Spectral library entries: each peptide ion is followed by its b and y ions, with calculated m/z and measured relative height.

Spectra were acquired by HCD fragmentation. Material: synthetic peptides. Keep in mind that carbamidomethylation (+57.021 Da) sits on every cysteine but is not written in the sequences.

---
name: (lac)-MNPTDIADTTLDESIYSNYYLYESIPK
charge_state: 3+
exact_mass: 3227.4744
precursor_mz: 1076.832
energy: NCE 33
ms2:
  - {mz: 147.113, abundance: 119, assignment: "y1"}
  - {mz: 244.166, abundance: 999, assignment: "y2"}
  - {mz: 357.250, abundance: 106, assignment: "y3"}
  - {mz: 444.282, abundance: 207, assignment: "y4"}
  - {mz: 573.324, abundance: 193, assignment: "y5"}
  - {mz: 736.388, abundance: 253, assignment: "y6"}
  - {mz: 849.472, abundance: 215, assignment: "y7"}
  - {mz: 1012.535, abundance: 252, assignment: "y8"}
  - {mz: 1175.598, abundance: 109, assignment: "y9"}
  - {mz: 1289.641, abundance: 142, assignment: "y10"}
  - {mz: 1376.673, abundance: 420, assignment: "y11"}
  - {mz: 1539.737, abundance: 384, assignment: "y12"}
  - {mz: 1652.821, abundance: 69, assignment: "y13"}
  - {mz: 1739.853, abundance: 92, assignment: "y14"}

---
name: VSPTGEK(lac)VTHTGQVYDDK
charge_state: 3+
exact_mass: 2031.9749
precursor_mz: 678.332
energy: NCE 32
ms2:
  - {mz: 147.113, abundance: 375, assignment: "y1"}
  - {mz: 187.108, abundance: 704, assignment: "b2"}
  - {mz: 189.087, abundance: 45, assignment: "y3²⁺"}
  - {mz: 262.140, abundance: 999, assignment: "y2"}
  - {mz: 284.160, abundance: 34, assignment: "b3"}
  - {mz: 320.153, abundance: 3, assignment: "y5²⁺"}
  - {mz: 377.167, abundance: 201, assignment: "y3"}
  - {mz: 386.198, abundance: 6, assignment: "b7²⁺"}
  - {mz: 442.230, abundance: 7, assignment: "b5"}
  - {mz: 463.217, abundance: 22, assignment: "y8²⁺"}
  - {mz: 531.746, abundance: 151, assignment: "y9²⁺"}
  - {mz: 540.230, abundance: 212, assignment: "y4"}
  - {mz: 582.270, abundance: 82, assignment: "y10²⁺"}
  - {mz: 605.309, abundance: 88, assignment: "b11²⁺"}
  - {mz: 631.804, abundance: 41, assignment: "y11²⁺"}
  - {mz: 639.298, abundance: 204, assignment: "y5"}
  - {mz: 731.862, abundance: 183, assignment: "y12²⁺"}
  - {mz: 767.357, abundance: 60, assignment: "y6"}
  - {mz: 796.384, abundance: 175, assignment: "y13²⁺"}
  - {mz: 824.378, abundance: 149, assignment: "y7"}
  - {mz: 824.894, abundance: 666, assignment: "y14²⁺"}
  - {mz: 828.915, abundance: 18, assignment: "b15²⁺"}
  - {mz: 870.457, abundance: 6, assignment: "b8"}
  - {mz: 875.418, abundance: 752, assignment: "y15²⁺"}
  - {mz: 886.429, abundance: 294, assignment: "b16²⁺"}
  - {mz: 923.945, abundance: 791, assignment: "y16²⁺"}
  - {mz: 925.426, abundance: 331, assignment: "y8"}
  - {mz: 967.461, abundance: 170, assignment: "y17²⁺"}
  - {mz: 1062.485, abundance: 63, assignment: "y9"}
  - {mz: 1163.533, abundance: 272, assignment: "y10"}
  - {mz: 1209.611, abundance: 31, assignment: "b11"}
  - {mz: 1262.601, abundance: 61, assignment: "y11"}
  - {mz: 1462.717, abundance: 22, assignment: "y12"}
  - {mz: 1648.781, abundance: 11, assignment: "y14"}

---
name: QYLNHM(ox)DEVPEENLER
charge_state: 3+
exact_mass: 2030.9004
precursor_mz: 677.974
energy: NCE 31
ms2:
  - {mz: 175.119, abundance: 160, assignment: "y1"}
  - {mz: 266.148, abundance: 16, assignment: "y4²⁺"}
  - {mz: 292.129, abundance: 41, assignment: "b2"}
  - {mz: 304.162, abundance: 49, assignment: "y2"}
  - {mz: 330.669, abundance: 8, assignment: "y5²⁺"}
  - {mz: 402.179, abundance: 2, assignment: "b6²⁺"}
  - {mz: 417.246, abundance: 13, assignment: "y3"}
  - {mz: 443.717, abundance: 609, assignment: "y7²⁺"}
  - {mz: 459.692, abundance: 5, assignment: "b7²⁺"}
  - {mz: 524.214, abundance: 95, assignment: "b8²⁺"}
  - {mz: 531.289, abundance: 90, assignment: "y4"}
  - {mz: 615.286, abundance: 9, assignment: "y10²⁺"}
  - {mz: 656.315, abundance: 10, assignment: "b5"}
  - {mz: 660.331, abundance: 268, assignment: "y5"}
  - {mz: 757.333, abundance: 26, assignment: "y12²⁺"}
  - {mz: 789.374, abundance: 168, assignment: "y6"}
  - {mz: 814.354, abundance: 23, assignment: "y13²⁺"}
  - {mz: 870.896, abundance: 10, assignment: "y14²⁺"}
  - {mz: 886.427, abundance: 999, assignment: "y7"}
  - {mz: 918.377, abundance: 10, assignment: "b7"}
  - {mz: 1047.420, abundance: 85, assignment: "b8"}
  - {mz: 1114.537, abundance: 21, assignment: "y9"}
  - {mz: 1146.488, abundance: 41, assignment: "b9"}
  - {mz: 1229.564, abundance: 16, assignment: "y10"}

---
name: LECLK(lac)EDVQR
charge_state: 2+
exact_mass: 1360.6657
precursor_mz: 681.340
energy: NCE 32
ms2:
  - {mz: 175.119, abundance: 342, assignment: "y1"}
  - {mz: 243.134, abundance: 483, assignment: "b2"}
  - {mz: 303.178, abundance: 191, assignment: "y2"}
  - {mz: 402.246, abundance: 280, assignment: "y3"}
  - {mz: 423.719, abundance: 91, assignment: "y6²⁺"}
  - {mz: 480.261, abundance: 86, assignment: "y7²⁺"}
  - {mz: 480.721, abundance: 4, assignment: "b7²⁺"}
  - {mz: 517.273, abundance: 339, assignment: "y4"}
  - {mz: 624.798, abundance: 14, assignment: "y9²⁺"}
  - {mz: 646.315, abundance: 820, assignment: "y5"}
  - {mz: 846.432, abundance: 999, assignment: "y6"}
  - {mz: 959.516, abundance: 428, assignment: "y7"}
  - {mz: 960.434, abundance: 4, assignment: "b7"}

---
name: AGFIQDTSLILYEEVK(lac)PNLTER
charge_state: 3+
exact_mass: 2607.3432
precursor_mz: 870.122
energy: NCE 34
ms2:
  - {mz: 175.119, abundance: 433, assignment: "y1"}
  - {mz: 276.134, abundance: 81, assignment: "b3"}
  - {mz: 304.162, abundance: 41, assignment: "y2"}
  - {mz: 405.209, abundance: 143, assignment: "y3"}
  - {mz: 632.336, abundance: 73, assignment: "y5"}
  - {mz: 729.389, abundance: 999, assignment: "y6"}
  - {mz: 929.505, abundance: 349, assignment: "y7"}
  - {mz: 933.468, abundance: 66, assignment: "b9"}
  - {mz: 1028.573, abundance: 131, assignment: "y8"}
  - {mz: 1046.544, abundance: 77, assignment: "y17²⁺"}
  - {mz: 1046.552, abundance: 77, assignment: "b10"}
  - {mz: 1157.616, abundance: 137, assignment: "y9"}
  - {mz: 1159.636, abundance: 71, assignment: "b11"}
  - {mz: 1286.659, abundance: 148, assignment: "y10"}
  - {mz: 1449.722, abundance: 89, assignment: "y11"}
  - {mz: 1562.806, abundance: 67, assignment: "y12"}

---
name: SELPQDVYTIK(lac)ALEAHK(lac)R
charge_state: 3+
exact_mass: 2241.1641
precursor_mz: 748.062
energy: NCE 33
ms2:
  - {mz: 175.119, abundance: 257, assignment: "y1"}
  - {mz: 217.082, abundance: 999, assignment: "b2"}
  - {mz: 256.651, abundance: 39, assignment: "y3²⁺"}
  - {mz: 292.169, abundance: 69, assignment: "y4²⁺"}
  - {mz: 330.166, abundance: 161, assignment: "b3"}
  - {mz: 375.235, abundance: 162, assignment: "y2"}
  - {mz: 413.233, abundance: 58, assignment: "y6²⁺"}
  - {mz: 448.751, abundance: 59, assignment: "y7²⁺"}
  - {mz: 512.294, abundance: 173, assignment: "y3"}
  - {mz: 548.809, abundance: 82, assignment: "y8²⁺"}
  - {mz: 583.331, abundance: 344, assignment: "y4"}
  - {mz: 605.351, abundance: 30, assignment: "y9²⁺"}
  - {mz: 655.875, abundance: 79, assignment: "y10²⁺"}
  - {mz: 712.374, abundance: 299, assignment: "y5"}
  - {mz: 737.407, abundance: 178, assignment: "y11²⁺"}
  - {mz: 786.941, abundance: 72, assignment: "y12²⁺"}
  - {mz: 825.458, abundance: 381, assignment: "y6"}
  - {mz: 844.454, abundance: 221, assignment: "y13²⁺"}
  - {mz: 896.495, abundance: 601, assignment: "y7"}
  - {mz: 908.484, abundance: 168, assignment: "y14²⁺"}
  - {mz: 957.010, abundance: 433, assignment: "y15²⁺"}
  - {mz: 1013.552, abundance: 71, assignment: "y16²⁺"}
  - {mz: 1096.611, abundance: 556, assignment: "y8"}
  - {mz: 1209.695, abundance: 172, assignment: "y9"}
  - {mz: 1310.743, abundance: 306, assignment: "y10"}
  - {mz: 1473.806, abundance: 251, assignment: "y11"}
  - {mz: 1572.874, abundance: 45, assignment: "y12"}
  - {mz: 1687.901, abundance: 115, assignment: "y13"}

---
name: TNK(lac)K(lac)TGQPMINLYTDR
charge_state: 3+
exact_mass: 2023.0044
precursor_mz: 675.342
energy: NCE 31
ms2:
  - {mz: 175.119, abundance: 423, assignment: "y1"}
  - {mz: 216.098, abundance: 72, assignment: "b2"}
  - {mz: 290.146, abundance: 22, assignment: "y2"}
  - {mz: 334.174, abundance: 10, assignment: "y5²⁺"}
  - {mz: 387.703, abundance: 162, assignment: "b6²⁺"}
  - {mz: 391.194, abundance: 276, assignment: "y3"}
  - {mz: 391.196, abundance: 276, assignment: "y6²⁺"}
  - {mz: 416.214, abundance: 429, assignment: "b3"}
  - {mz: 451.733, abundance: 75, assignment: "b7²⁺"}
  - {mz: 500.259, abundance: 323, assignment: "b8²⁺"}
  - {mz: 513.258, abundance: 90, assignment: "y8²⁺"}
  - {mz: 554.257, abundance: 351, assignment: "y4"}
  - {mz: 561.784, abundance: 245, assignment: "y9²⁺"}
  - {mz: 565.779, abundance: 150, assignment: "b9²⁺"}
  - {mz: 616.330, abundance: 120, assignment: "b4"}
  - {mz: 622.321, abundance: 42, assignment: "b10²⁺"}
  - {mz: 625.814, abundance: 113, assignment: "y10²⁺"}
  - {mz: 667.341, abundance: 311, assignment: "y5"}
  - {mz: 774.399, abundance: 35, assignment: "b6"}
  - {mz: 781.384, abundance: 999, assignment: "y6"}
  - {mz: 817.416, abundance: 26, assignment: "b13²⁺"}
  - {mz: 894.468, abundance: 361, assignment: "y7"}
  - {mz: 902.458, abundance: 202, assignment: "b7"}
  - {mz: 925.454, abundance: 186, assignment: "b15²⁺"}
  - {mz: 1025.508, abundance: 73, assignment: "y8"}
  - {mz: 1122.561, abundance: 514, assignment: "y9"}
  - {mz: 1130.551, abundance: 32, assignment: "b9"}

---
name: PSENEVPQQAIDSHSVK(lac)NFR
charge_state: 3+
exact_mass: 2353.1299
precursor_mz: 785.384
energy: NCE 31
ms2:
  - {mz: 175.119, abundance: 166, assignment: "y1"}
  - {mz: 185.092, abundance: 209, assignment: "b2"}
  - {mz: 314.135, abundance: 160, assignment: "b3"}
  - {mz: 322.187, abundance: 56, assignment: "y2"}
  - {mz: 411.727, abundance: 17, assignment: "y6²⁺"}
  - {mz: 428.178, abundance: 72, assignment: "b4"}
  - {mz: 436.230, abundance: 92, assignment: "y3"}
  - {mz: 480.257, abundance: 46, assignment: "y7²⁺"}
  - {mz: 523.773, abundance: 35, assignment: "y8²⁺"}
  - {mz: 557.220, abundance: 264, assignment: "b5"}
  - {mz: 636.346, abundance: 66, assignment: "y4"}
  - {mz: 637.828, abundance: 12, assignment: "y10²⁺"}
  - {mz: 656.289, abundance: 350, assignment: "b6"}
  - {mz: 673.347, abundance: 72, assignment: "y11²⁺"}
  - {mz: 735.415, abundance: 44, assignment: "y5"}
  - {mz: 737.376, abundance: 63, assignment: "y12²⁺"}
  - {mz: 753.341, abundance: 84, assignment: "b7"}
  - {mz: 766.852, abundance: 29, assignment: "b14²⁺"}
  - {mz: 801.405, abundance: 15, assignment: "y13²⁺"}
  - {mz: 822.447, abundance: 196, assignment: "y6"}
  - {mz: 849.932, abundance: 999, assignment: "y14²⁺"}
  - {mz: 881.400, abundance: 29, assignment: "b8"}
  - {mz: 899.466, abundance: 155, assignment: "y15²⁺"}
  - {mz: 959.506, abundance: 48, assignment: "y7"}
  - {mz: 1009.458, abundance: 18, assignment: "b9"}
  - {mz: 1046.538, abundance: 69, assignment: "y8"}
  - {mz: 1080.496, abundance: 5, assignment: "b10"}
  - {mz: 1085.530, abundance: 10, assignment: "y18²⁺"}
  - {mz: 1129.046, abundance: 38, assignment: "y19²⁺"}
  - {mz: 1161.565, abundance: 214, assignment: "y9"}
  - {mz: 1193.580, abundance: 8, assignment: "b11"}
  - {mz: 1274.649, abundance: 92, assignment: "y10"}
  - {mz: 1345.686, abundance: 78, assignment: "y11"}
  - {mz: 1473.745, abundance: 41, assignment: "y12"}
  - {mz: 1698.856, abundance: 17, assignment: "y14"}

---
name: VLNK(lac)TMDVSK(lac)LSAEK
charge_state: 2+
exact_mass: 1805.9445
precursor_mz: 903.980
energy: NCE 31
ms2:
  - {mz: 147.113, abundance: 306, assignment: "y1"}
  - {mz: 213.160, abundance: 540, assignment: "b2"}
  - {mz: 276.155, abundance: 150, assignment: "y2"}
  - {mz: 327.203, abundance: 292, assignment: "b3"}
  - {mz: 347.193, abundance: 163, assignment: "y3"}
  - {mz: 434.225, abundance: 621, assignment: "y4"}
  - {mz: 527.319, abundance: 494, assignment: "b4"}
  - {mz: 547.309, abundance: 337, assignment: "y5"}
  - {mz: 628.366, abundance: 129, assignment: "b5"}
  - {mz: 740.882, abundance: 57, assignment: "y12²⁺"}
  - {mz: 747.425, abundance: 243, assignment: "y6"}
  - {mz: 759.407, abundance: 37, assignment: "b6"}
  - {mz: 766.405, abundance: 7, assignment: "b13²⁺"}
  - {mz: 797.903, abundance: 62, assignment: "y13²⁺"}
  - {mz: 830.927, abundance: 4, assignment: "b14²⁺"}
  - {mz: 834.457, abundance: 783, assignment: "y7"}
  - {mz: 854.445, abundance: 21, assignment: "y14²⁺"}
  - {mz: 874.434, abundance: 106, assignment: "b7"}
  - {mz: 933.525, abundance: 351, assignment: "y8"}
  - {mz: 973.502, abundance: 38, assignment: "b8"}
  - {mz: 1048.552, abundance: 634, assignment: "y9"}
  - {mz: 1060.534, abundance: 7, assignment: "b9"}
  - {mz: 1179.593, abundance: 533, assignment: "y10"}
  - {mz: 1260.650, abundance: 17, assignment: "b10"}
  - {mz: 1280.640, abundance: 999, assignment: "y11"}
  - {mz: 1480.756, abundance: 193, assignment: "y12"}
  - {mz: 1594.799, abundance: 104, assignment: "y13"}
  - {mz: 1707.883, abundance: 2, assignment: "y14"}

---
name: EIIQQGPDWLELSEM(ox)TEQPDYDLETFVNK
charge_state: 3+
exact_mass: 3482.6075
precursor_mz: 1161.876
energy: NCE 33
ms2:
  - {mz: 147.113, abundance: 48, assignment: "y1"}
  - {mz: 243.134, abundance: 292, assignment: "b2"}
  - {mz: 261.156, abundance: 295, assignment: "y2"}
  - {mz: 356.218, abundance: 101, assignment: "b3"}
  - {mz: 360.224, abundance: 153, assignment: "y3"}
  - {mz: 484.277, abundance: 74, assignment: "b4"}
  - {mz: 507.293, abundance: 152, assignment: "y4"}
  - {mz: 608.340, abundance: 236, assignment: "y5"}
  - {mz: 612.335, abundance: 119, assignment: "b5"}
  - {mz: 669.357, abundance: 68, assignment: "b6"}
  - {mz: 670.822, abundance: 139, assignment: "y11²⁺"}
  - {mz: 737.383, abundance: 156, assignment: "y6"}
  - {mz: 850.467, abundance: 138, assignment: "y7"}
  - {mz: 881.436, abundance: 76, assignment: "b8"}
  - {mz: 965.494, abundance: 115, assignment: "y8"}
  - {mz: 1067.516, abundance: 192, assignment: "b9"}
  - {mz: 1128.557, abundance: 109, assignment: "y9"}
  - {mz: 1180.600, abundance: 144, assignment: "b10"}
  - {mz: 1243.584, abundance: 69, assignment: "y10"}
  - {mz: 1309.642, abundance: 179, assignment: "b11"}
  - {mz: 1340.637, abundance: 999, assignment: "y11"}
  - {mz: 1422.726, abundance: 49, assignment: "b12"}
  - {mz: 1468.695, abundance: 58, assignment: "y12"}
  - {mz: 1509.758, abundance: 21, assignment: "b13"}
  - {mz: 1597.738, abundance: 78, assignment: "y13"}
  - {mz: 1698.786, abundance: 68, assignment: "y14"}

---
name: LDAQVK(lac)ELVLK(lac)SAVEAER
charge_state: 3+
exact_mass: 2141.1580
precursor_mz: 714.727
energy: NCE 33
ms2:
  - {mz: 175.119, abundance: 250, assignment: "y1"}
  - {mz: 229.118, abundance: 95, assignment: "b2"}
  - {mz: 300.155, abundance: 78, assignment: "b3"}
  - {mz: 304.162, abundance: 58, assignment: "y2"}
  - {mz: 375.199, abundance: 151, assignment: "y3"}
  - {mz: 428.214, abundance: 66, assignment: "b4"}
  - {mz: 481.251, abundance: 39, assignment: "y8²⁺"}
  - {mz: 504.241, abundance: 196, assignment: "y4"}
  - {mz: 527.282, abundance: 79, assignment: "b5"}
  - {mz: 603.310, abundance: 299, assignment: "y5"}
  - {mz: 674.347, abundance: 311, assignment: "y6"}
  - {mz: 727.398, abundance: 81, assignment: "b6"}
  - {mz: 761.379, abundance: 999, assignment: "y7"}
  - {mz: 856.441, abundance: 202, assignment: "b7"}
  - {mz: 961.495, abundance: 524, assignment: "y8"}
  - {mz: 969.525, abundance: 242, assignment: "b8"}
  - {mz: 1068.594, abundance: 148, assignment: "b9"}
  - {mz: 1074.579, abundance: 318, assignment: "y9"}
  - {mz: 1173.647, abundance: 58, assignment: "y10"}
  - {mz: 1181.678, abundance: 71, assignment: "b10"}

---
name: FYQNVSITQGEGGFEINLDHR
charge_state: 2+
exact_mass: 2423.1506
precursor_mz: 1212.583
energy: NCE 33
ms2:
  - {mz: 175.119, abundance: 281, assignment: "y1"}
  - {mz: 311.139, abundance: 95, assignment: "b2"}
  - {mz: 312.178, abundance: 999, assignment: "y2"}
  - {mz: 427.205, abundance: 89, assignment: "y3"}
  - {mz: 439.198, abundance: 141, assignment: "b3"}
  - {mz: 540.289, abundance: 83, assignment: "y4"}
  - {mz: 553.241, abundance: 143, assignment: "b4"}
  - {mz: 652.309, abundance: 126, assignment: "b5"}
  - {mz: 654.332, abundance: 112, assignment: "y5"}
  - {mz: 767.416, abundance: 142, assignment: "y6"}
  - {mz: 896.458, abundance: 67, assignment: "y7"}
  - {mz: 1043.527, abundance: 52, assignment: "y8"}
  - {mz: 1057.517, abundance: 52, assignment: "y19²⁺"}
  - {mz: 1100.548, abundance: 65, assignment: "y9"}
  - {mz: 1157.570, abundance: 278, assignment: "y10"}
  - {mz: 1343.634, abundance: 408, assignment: "y12"}
  - {mz: 1471.692, abundance: 75, assignment: "y13"}
  - {mz: 1572.740, abundance: 328, assignment: "y14"}
  - {mz: 1685.824, abundance: 79, assignment: "y15"}
  - {mz: 1772.856, abundance: 236, assignment: "y16"}

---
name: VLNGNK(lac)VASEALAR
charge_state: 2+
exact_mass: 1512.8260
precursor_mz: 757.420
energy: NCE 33
ms2:
  - {mz: 175.119, abundance: 612, assignment: "y1"}
  - {mz: 213.160, abundance: 115, assignment: "b2"}
  - {mz: 246.156, abundance: 76, assignment: "y2"}
  - {mz: 399.229, abundance: 74, assignment: "b7²⁺"}
  - {mz: 430.277, abundance: 137, assignment: "y4"}
  - {mz: 559.320, abundance: 59, assignment: "y5"}
  - {mz: 646.352, abundance: 275, assignment: "y6"}
  - {mz: 717.389, abundance: 999, assignment: "y7"}
  - {mz: 816.457, abundance: 554, assignment: "y8"}
  - {mz: 955.521, abundance: 58, assignment: "b9"}
  - {mz: 1016.573, abundance: 164, assignment: "y9"}
  - {mz: 1130.616, abundance: 99, assignment: "y10"}
  - {mz: 1187.638, abundance: 98, assignment: "y11"}
  - {mz: 1301.681, abundance: 39, assignment: "y12"}